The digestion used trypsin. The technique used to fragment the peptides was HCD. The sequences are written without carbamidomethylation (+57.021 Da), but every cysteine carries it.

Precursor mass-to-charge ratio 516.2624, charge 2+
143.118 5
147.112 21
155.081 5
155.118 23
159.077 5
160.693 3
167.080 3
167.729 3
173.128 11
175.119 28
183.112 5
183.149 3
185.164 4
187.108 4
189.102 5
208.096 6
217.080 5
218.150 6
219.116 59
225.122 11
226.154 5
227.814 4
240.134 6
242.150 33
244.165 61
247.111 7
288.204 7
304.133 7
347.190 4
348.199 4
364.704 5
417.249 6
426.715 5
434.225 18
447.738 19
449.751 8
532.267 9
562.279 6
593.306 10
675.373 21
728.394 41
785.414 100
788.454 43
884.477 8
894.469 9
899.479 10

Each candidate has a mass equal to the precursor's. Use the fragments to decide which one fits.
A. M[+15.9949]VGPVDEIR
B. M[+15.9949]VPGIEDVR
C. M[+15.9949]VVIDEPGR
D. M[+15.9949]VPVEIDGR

Option: A; peptide: M[+15.9949]VGPVDEIR. A count of matched b and y ions gives 10 for A, 4 for B, 4 for C and 4 for D.

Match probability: 99%
Fragment assignments: y7 785.41, a2 219.12, y6 728.39, y1 175.12, y4 532.27, y8 884.48, b2 247.11, y2 288.20, b3 304.13, y3 417.25, b3-CH4SO 240.13, y6 2+ 364.70, internal-GP 155.08, b2-CH4SO 183.11